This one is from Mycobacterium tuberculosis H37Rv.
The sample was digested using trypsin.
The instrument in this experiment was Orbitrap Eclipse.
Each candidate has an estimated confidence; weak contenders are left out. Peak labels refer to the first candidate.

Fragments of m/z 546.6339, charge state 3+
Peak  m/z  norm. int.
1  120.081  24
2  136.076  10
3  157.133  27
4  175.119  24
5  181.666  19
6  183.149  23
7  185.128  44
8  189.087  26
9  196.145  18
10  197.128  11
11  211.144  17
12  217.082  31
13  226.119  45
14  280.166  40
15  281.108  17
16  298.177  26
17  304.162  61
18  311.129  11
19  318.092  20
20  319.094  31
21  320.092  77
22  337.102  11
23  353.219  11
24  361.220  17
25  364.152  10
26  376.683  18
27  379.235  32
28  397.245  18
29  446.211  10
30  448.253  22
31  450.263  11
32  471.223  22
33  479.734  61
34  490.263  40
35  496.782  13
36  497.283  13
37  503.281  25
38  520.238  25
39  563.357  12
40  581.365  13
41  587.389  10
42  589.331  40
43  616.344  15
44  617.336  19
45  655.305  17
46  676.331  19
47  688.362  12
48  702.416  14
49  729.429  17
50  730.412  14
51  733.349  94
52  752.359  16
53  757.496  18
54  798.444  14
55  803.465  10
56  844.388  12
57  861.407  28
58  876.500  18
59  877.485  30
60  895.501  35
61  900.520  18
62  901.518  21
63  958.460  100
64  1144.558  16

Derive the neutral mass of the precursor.
Evaluating 3 × (m/z − 1.00728) gives 1636.880 Da.

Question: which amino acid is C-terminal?
That is arginine (R).

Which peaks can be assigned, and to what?
y1 +R 175.12
y2 +E 304.16
y4 +TD 520.24
y6 +GV 676.33
y7 +G 733.35
y8 +Q 861.41
y9 +P 958.46
y9²⁺ 479.73
y11 +SV 1144.56
b2 +IA 185.13
b6 581.37
y8-NH3 844.39
y9-NH3²⁺ 471.22
b6-H2O 563.36
a2 157.13
int. PLS-H2O 280.17
int. PLS 298.18
int. VPLS 397.25

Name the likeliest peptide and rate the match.
IAVPLSVPQGGVTDER - 99%

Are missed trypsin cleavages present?
No site was missed.

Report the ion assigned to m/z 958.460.
That peak, m/z 958.460, is y9: the last 9 residues (PQGGVTDER), charge 1+.

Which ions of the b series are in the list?
b2 and b6.